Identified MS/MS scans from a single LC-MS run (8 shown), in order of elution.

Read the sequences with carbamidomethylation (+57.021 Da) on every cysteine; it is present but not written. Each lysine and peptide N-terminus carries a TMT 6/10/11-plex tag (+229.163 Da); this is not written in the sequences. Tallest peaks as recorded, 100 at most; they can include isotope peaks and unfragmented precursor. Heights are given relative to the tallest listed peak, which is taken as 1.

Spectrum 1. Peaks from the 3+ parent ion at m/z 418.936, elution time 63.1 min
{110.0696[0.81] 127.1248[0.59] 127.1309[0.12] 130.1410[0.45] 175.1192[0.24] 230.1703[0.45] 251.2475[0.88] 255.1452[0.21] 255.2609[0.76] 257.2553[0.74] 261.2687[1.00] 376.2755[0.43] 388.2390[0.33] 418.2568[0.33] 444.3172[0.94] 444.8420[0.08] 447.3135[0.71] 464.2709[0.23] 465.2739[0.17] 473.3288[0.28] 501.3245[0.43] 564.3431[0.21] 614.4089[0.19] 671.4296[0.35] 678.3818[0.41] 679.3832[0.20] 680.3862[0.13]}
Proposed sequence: TGILGHAK (very strong, 99%)
Mods: only the fixed ones | Bonds covered: 6 of 7 | Species: Mytilus galloprovincialis | Observed mass: 1253.786 Da | Residues the ladder does not order: T1-G2
Assignments: 376.2755 = y(1) +K, 447.3135 = y(2) +A, 388.2390 = b(2) +TG, 501.3245 = b(3) +I, 614.4089 = b(4) +L, 671.4296 = b(5) +G, 473.3288 = a(3), 110.0696 = Imm-H, 230.1703 = whole tag, 127.1248 = reporter ion, 127.1309 = reporter ion, 130.1410 = reporter ion

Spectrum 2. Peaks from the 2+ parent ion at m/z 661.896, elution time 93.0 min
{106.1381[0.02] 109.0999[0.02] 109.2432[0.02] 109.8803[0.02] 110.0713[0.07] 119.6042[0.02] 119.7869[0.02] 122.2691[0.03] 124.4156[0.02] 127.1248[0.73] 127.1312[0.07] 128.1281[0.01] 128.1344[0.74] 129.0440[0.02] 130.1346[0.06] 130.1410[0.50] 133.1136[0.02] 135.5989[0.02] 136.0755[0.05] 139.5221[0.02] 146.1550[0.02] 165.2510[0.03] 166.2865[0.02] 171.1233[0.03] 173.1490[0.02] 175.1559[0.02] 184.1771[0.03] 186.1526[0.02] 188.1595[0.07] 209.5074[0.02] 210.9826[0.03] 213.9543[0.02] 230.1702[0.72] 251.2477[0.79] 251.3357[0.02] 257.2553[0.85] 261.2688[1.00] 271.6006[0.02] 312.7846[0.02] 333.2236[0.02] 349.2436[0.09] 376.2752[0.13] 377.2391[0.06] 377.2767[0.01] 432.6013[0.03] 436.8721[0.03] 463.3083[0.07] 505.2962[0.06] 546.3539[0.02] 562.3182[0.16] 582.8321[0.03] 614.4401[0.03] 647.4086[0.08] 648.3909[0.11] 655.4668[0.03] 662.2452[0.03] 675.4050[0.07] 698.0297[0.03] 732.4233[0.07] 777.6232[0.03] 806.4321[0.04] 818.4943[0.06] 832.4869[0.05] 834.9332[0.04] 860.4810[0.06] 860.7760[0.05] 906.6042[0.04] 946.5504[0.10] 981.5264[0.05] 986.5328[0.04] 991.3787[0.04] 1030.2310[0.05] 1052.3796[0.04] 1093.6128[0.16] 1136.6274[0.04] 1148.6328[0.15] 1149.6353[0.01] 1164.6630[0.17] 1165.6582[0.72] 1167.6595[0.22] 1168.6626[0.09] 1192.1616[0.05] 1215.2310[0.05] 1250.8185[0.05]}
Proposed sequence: FQGIGQSK (strong, 90%)
Mods: only the fixed ones | Bonds covered: 7 of 7 | Observed mass: 1321.777 Da | Residues the ladder does not order: none
Assignments: 376.2752 = y(1) +K, 463.3083 = y(2) +S, 648.3909 = y(4) +GQ, 818.4943 = y(6) +GI, 946.5504 = y(7) +Q, 377.2391 = b(1) +F, 505.2962 = b(2) +Q, 562.3182 = b(3) +G, 675.4050 = b(4) +I, 732.4233 = b(5) +G, 860.4810 = b(6) +Q, 349.2436 = a(1), 647.4086 = a(4), 832.4869 = a(6), 230.1702 = whole tag, 127.1248 = reporter ion, 127.1312 = reporter ion, 128.1281 = reporter ion, 128.1344 = reporter ion, 130.1346 = reporter ion, 130.1410 = reporter ion, 377.2767 = y(1) isotope

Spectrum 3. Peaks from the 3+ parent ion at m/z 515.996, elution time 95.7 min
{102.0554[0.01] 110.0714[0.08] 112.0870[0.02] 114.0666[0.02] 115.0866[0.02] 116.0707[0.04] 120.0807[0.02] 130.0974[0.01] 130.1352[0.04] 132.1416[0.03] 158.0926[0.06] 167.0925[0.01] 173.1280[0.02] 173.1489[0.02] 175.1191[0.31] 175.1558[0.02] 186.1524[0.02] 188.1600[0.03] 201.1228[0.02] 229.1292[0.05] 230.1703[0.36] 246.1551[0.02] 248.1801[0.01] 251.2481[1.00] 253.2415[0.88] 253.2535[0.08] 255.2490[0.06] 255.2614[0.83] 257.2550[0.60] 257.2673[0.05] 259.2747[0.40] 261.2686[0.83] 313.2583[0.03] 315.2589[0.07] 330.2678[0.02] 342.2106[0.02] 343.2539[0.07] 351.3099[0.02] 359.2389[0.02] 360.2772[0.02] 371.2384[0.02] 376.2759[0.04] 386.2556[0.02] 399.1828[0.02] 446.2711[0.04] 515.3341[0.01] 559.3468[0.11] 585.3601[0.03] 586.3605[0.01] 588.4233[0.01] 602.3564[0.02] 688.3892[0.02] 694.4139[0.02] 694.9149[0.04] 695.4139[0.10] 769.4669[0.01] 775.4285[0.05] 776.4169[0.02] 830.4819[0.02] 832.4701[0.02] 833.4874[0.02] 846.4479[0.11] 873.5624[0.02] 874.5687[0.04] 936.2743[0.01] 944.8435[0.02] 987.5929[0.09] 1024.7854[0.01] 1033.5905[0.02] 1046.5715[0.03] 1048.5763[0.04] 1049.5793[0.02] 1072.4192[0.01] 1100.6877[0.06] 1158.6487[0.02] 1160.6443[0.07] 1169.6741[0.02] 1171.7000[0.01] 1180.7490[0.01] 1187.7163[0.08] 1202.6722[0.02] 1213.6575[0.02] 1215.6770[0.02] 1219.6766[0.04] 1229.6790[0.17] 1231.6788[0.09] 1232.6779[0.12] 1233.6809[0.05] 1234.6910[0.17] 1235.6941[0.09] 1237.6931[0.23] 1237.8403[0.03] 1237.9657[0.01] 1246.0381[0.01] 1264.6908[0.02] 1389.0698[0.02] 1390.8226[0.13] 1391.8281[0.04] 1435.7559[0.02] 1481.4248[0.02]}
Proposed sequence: LKASELSLAR (strong, 90%)
Mods: only the fixed ones | Bonds covered: 9 of 9 | Species: Mytilus galloprovincialis | Observed mass: 1544.966 Da | Residues the ladder does not order: none
Assignments: 175.1191 = y(1) +R, 246.1551 = y(2) +A, 359.2389 = y(3) +L, 446.2711 = y(4) +S, 559.3468 = y(5) +L, 688.3892 = y(6) +E, 775.4285 = y(7) +S, 846.4479 = y(8) +A, 602.3564 = y(9)++ +K, 343.2539 = b(1) +L, 1100.6877 = b(6), 1187.7163 = b(7) +S, 158.0926 = y(1)-NH3, 229.1292 = y(2)-NH3, 342.2106 = y(3)-NH3, 585.3601 = b(7)-H2O++, 315.2589 = a(1), 102.0554 = Imm-E, 112.0870 = Imm-R-NH3, 230.1703 = whole tag, 130.1352 = reporter ion

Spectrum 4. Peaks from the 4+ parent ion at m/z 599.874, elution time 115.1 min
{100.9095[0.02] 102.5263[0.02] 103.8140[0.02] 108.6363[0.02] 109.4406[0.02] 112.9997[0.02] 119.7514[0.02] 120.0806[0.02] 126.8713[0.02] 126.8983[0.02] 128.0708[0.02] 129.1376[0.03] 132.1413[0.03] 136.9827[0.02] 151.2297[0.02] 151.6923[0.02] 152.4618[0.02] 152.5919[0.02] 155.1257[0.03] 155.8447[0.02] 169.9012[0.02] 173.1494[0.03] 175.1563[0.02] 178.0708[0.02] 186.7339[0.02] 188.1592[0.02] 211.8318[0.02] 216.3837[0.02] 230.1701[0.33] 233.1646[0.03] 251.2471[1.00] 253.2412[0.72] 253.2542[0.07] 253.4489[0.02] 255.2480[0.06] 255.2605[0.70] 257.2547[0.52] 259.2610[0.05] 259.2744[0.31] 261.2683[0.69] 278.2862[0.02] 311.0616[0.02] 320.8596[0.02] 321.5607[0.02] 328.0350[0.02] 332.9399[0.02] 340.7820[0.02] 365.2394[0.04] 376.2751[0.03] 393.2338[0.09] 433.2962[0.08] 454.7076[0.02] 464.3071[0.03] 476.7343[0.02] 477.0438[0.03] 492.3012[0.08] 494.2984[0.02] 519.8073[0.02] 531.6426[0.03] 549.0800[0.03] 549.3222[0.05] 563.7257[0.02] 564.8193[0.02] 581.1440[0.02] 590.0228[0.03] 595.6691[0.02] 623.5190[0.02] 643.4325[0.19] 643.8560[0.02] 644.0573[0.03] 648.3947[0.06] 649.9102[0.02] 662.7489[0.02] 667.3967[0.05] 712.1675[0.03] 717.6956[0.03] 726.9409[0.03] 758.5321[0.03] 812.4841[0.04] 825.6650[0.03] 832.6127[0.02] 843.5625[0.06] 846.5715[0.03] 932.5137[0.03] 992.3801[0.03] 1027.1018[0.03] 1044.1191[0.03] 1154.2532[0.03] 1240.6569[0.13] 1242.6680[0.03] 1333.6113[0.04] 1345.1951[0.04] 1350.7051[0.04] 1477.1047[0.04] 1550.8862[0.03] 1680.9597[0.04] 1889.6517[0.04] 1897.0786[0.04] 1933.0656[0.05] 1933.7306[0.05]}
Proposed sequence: YVGVFKEDKPLGK (strong, 90%)
Mods: only the fixed ones | Bonds covered: 7 of 12 | Species: Mytilus galloprovincialis | Observed mass: 2395.467 Da | Residues the ladder does not order: F5-K9, P10-L11
Assignments: 376.2751 = y(1) +K, 433.2962 = y(2) +G, 643.4325 = y(4) +PL, 393.2338 = b(1) +Y, 492.3012 = b(2) +V, 549.3222 = b(3) +G, 648.3947 = b(4) +V, 365.2394 = a(1), 464.3071 = a(2), 120.0806 = Imm-F, 230.1701 = whole tag, 129.1376 = reporter ion

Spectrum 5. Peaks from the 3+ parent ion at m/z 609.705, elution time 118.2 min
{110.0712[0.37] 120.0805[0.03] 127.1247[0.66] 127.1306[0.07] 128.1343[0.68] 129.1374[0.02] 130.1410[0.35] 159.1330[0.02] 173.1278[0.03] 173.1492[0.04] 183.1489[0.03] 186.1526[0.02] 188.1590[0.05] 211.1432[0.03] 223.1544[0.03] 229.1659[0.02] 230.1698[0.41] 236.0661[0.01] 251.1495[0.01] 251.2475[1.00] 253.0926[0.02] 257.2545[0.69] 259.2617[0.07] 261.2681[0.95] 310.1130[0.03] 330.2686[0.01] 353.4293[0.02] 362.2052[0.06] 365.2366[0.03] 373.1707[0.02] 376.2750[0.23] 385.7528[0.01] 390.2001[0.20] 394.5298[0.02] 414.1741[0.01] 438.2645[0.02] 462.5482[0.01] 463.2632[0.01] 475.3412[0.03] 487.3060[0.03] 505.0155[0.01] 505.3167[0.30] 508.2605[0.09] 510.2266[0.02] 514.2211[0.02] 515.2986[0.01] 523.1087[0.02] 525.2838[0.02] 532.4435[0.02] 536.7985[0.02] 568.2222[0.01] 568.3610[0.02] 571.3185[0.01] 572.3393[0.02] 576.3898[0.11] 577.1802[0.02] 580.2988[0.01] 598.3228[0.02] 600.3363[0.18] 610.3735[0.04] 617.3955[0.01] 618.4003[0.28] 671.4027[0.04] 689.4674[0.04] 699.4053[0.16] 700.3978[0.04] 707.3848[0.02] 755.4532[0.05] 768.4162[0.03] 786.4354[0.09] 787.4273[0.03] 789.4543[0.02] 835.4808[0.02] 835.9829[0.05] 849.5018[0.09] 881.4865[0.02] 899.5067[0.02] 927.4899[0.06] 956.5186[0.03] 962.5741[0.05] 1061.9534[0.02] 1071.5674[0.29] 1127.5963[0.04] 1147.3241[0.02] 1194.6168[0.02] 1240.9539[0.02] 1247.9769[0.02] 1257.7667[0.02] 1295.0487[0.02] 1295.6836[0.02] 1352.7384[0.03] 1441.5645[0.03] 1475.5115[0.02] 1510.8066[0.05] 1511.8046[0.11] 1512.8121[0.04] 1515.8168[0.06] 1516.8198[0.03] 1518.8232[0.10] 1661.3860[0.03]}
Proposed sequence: YDKLCITVK (strong, 90%)
Mods: only the fixed ones | Bonds covered: 7 of 8 | Species: Mytilus galloprovincialis | Observed mass: 1826.093 Da | Residues the ladder does not order: Y1-D2
Assignments: 376.2750 = y(1) +K, 475.3412 = y(2) +V, 576.3898 = y(3) +T, 689.4674 = y(4) +I, 849.5018 = y(5) +C, 962.5741 = y(6) +L, 508.2605 = b(2) +YD, 1352.7384 = b(7), 365.2366 = a(1), 230.1698 = whole tag, 127.1247 = reporter ion, 127.1306 = reporter ion, 128.1343 = reporter ion, 129.1374 = reporter ion, 130.1410 = reporter ion

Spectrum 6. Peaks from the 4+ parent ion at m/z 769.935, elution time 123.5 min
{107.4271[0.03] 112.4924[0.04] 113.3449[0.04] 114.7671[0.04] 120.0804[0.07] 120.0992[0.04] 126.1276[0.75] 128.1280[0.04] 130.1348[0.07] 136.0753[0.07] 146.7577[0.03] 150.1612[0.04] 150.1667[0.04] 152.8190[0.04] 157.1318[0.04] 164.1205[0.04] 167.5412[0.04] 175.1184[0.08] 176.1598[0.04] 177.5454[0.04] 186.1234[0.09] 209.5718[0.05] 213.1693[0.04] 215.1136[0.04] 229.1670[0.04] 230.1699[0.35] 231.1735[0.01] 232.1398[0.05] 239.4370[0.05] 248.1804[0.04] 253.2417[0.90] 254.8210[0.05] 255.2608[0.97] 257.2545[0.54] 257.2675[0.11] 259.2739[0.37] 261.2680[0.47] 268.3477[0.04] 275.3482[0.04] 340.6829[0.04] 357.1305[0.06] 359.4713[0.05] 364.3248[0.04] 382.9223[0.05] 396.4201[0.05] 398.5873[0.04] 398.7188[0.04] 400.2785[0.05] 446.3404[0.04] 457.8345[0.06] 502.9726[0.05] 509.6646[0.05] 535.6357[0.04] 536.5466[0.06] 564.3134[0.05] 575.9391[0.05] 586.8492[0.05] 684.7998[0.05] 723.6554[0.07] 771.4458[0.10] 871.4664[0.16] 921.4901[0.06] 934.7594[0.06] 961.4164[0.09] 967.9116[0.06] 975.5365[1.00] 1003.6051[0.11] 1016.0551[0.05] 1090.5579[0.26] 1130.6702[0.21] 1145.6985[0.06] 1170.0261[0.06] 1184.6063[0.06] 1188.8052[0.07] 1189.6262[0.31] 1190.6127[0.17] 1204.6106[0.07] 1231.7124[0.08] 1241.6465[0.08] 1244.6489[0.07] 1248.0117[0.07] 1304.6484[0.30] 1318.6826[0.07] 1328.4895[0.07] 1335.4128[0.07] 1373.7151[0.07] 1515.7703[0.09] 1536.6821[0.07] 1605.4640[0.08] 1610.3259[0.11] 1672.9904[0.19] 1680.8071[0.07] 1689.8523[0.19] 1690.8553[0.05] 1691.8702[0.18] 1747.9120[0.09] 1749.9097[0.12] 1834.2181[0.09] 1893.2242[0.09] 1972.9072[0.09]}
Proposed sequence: KVCNAVTPSKDVDGFNVINVGR (strong, 90%)
Mods: only the fixed ones | Bonds covered: 8 of 21 | Species: Mytilus galloprovincialis | Observed mass: 3075.711 Da | Residues the ladder does not order: K1-V6, P8-K10, G14-V20
Assignments: 175.1184 = y(1) +R, 232.1398 = y(2) +G, 975.5365 = y(9), 1090.5579 = y(10) +D, 1189.6262 = y(11) +V, 1304.6484 = y(12) +D, 1130.6702 = b(6), 1231.7124 = b(7) +T, 215.1136 = y(2)-NH3, 871.4664 = internal PSKDVD, 120.0804 = Imm-F, 230.1699 = whole tag, 126.1276 = reporter ion, 128.1280 = reporter ion, 130.1348 = reporter ion, 231.1735 = whole tag isotope

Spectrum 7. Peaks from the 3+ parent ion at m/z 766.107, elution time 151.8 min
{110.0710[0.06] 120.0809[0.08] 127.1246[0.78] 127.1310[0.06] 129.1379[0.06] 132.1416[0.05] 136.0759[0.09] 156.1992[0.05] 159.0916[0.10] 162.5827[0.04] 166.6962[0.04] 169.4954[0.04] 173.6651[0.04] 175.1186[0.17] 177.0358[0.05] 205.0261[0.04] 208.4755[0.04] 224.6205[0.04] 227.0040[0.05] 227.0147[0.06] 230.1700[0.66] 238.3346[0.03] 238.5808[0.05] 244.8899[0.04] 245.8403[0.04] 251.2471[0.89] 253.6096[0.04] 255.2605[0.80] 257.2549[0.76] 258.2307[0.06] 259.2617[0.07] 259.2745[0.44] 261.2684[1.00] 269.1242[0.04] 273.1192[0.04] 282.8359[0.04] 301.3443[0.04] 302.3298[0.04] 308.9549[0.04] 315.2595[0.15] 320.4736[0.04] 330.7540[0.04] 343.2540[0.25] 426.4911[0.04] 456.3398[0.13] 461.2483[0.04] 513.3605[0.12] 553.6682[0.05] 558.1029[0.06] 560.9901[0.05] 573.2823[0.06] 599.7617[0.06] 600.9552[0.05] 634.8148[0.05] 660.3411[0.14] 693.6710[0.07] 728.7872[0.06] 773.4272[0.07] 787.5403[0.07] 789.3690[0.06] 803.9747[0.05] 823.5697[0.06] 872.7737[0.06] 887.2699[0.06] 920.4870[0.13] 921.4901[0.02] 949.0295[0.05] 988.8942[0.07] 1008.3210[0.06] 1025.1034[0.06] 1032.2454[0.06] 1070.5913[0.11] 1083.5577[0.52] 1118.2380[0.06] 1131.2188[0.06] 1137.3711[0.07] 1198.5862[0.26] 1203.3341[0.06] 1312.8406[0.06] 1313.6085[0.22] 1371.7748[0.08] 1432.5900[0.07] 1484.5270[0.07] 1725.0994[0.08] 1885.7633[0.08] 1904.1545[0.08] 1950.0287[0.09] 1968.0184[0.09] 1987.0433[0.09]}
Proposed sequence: ILGIKDDYFIAQGTQR (very strong, 99%)
Mods: only the fixed ones | Bonds covered: 11 of 15 | Species: Mytilus galloprovincialis | Observed mass: 2295.299 Da | Residues the ladder does not order: I4-K5, A11-Q12, G13-Q15
Assignments: 175.1186 = y(1) +R, 461.2483 = y(4) +GTQ, 660.3411 = y(6) +AQ, 773.4272 = y(7) +I, 920.4870 = y(8) +F, 1083.5577 = y(9) +Y, 1198.5862 = y(10) +D, 1313.6085 = y(11) +D, 343.2540 = b(1) +I, 456.3398 = b(2) +L, 513.3605 = b(3) +G, 315.2595 = a(1), 120.0809 = Imm-F, 136.0759 = Imm-Y, 230.1700 = whole tag, 127.1246 = reporter ion, 127.1310 = reporter ion, 129.1379 = reporter ion, 921.4901 = y(8) isotope

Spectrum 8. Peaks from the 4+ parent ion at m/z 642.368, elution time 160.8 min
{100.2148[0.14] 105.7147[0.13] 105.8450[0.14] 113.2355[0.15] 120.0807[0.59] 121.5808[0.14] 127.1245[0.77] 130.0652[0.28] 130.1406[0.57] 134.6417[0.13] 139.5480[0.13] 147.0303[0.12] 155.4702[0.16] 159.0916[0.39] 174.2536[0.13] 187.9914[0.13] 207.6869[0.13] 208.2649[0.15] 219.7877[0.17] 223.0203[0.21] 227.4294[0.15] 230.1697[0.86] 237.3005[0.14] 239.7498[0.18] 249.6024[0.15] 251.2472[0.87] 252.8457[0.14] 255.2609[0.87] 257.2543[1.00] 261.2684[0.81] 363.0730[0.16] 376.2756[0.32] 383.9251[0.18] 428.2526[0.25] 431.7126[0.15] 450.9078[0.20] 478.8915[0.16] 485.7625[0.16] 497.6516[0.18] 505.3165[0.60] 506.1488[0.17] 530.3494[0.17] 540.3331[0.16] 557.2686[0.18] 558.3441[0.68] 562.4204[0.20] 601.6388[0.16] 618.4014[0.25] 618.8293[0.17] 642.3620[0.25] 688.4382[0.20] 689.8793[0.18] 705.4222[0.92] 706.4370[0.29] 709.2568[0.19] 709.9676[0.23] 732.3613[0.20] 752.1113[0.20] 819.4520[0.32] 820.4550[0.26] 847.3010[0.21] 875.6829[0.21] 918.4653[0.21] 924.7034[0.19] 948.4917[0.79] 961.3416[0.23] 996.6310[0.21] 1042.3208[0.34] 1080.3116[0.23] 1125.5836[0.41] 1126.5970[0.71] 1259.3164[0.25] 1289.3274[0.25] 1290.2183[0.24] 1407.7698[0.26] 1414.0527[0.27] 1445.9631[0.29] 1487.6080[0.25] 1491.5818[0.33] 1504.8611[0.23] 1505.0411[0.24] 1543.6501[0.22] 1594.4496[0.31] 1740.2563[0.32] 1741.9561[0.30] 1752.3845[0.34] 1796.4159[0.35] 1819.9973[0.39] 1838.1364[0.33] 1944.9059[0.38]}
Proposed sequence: VAGTFNEWKEQISLEK (strong, 90%)
Mods: only the fixed ones | Bonds covered: 7 of 15 | Species: Mytilus galloprovincialis | Observed mass: 2565.443 Da | Residues the ladder does not order: V1-T4, W8-S13
Assignments: 376.2756 = y(1) +K, 505.3165 = y(2) +E, 618.4014 = y(3) +L, 540.3331 = y(9)+++, 558.3441 = b(4), 705.4222 = b(5) +F, 819.4520 = b(6) +N, 948.4917 = b(7) +E, 530.3494 = a(4), 642.3620 = parent++++, 120.0807 = Imm-F, 159.0916 = Imm-W, 230.1697 = whole tag, 127.1245 = reporter ion, 130.1406 = reporter ion, 820.4550 = b(6) isotope

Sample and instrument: The sample originates from Mytilus galloprovincialis. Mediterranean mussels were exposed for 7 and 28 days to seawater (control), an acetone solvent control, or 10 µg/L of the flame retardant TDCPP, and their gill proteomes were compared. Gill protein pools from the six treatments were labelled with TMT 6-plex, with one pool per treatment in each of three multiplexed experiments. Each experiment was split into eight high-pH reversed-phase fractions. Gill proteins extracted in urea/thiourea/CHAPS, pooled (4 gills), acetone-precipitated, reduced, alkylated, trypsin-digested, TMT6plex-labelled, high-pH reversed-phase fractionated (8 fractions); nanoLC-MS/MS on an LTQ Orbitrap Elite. The sample: run type: fraction series; material: gills; mixed conditions: control, solvent control (acetone) and TDCPP 10 µg/L at 7 and 28 days; extract: high pH reversed-phase peptide fraction; fraction: fraction 7. The enzyme used for digestion was trypsin. Instrument used: LTQ Orbitrap Elite.